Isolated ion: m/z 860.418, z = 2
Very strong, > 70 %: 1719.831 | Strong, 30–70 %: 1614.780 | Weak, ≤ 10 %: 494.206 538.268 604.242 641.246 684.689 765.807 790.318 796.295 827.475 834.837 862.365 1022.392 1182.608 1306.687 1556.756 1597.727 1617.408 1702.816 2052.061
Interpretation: YPYNPNGSPQGITGVR (uncertain)
Precursor neutral mass: 1718.821 Da
Labelled peaks:
827.48  y8
1182.61  y12
1556.76  y15

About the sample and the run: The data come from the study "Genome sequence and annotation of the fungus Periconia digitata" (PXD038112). Species sampled: Periconia digitata. Mycelium ground in liquid nitrogen, sequential Tris/NaCl/urea/guanidine extraction, reduction, alkylation, trypsin digestion, C18 cleanup; nanoUHPLC timsTOF Pro PASEF DDA, Aurora C18 column, 57 min gradient. The protease here was trypsin. Source instrument: timsTOF Pro.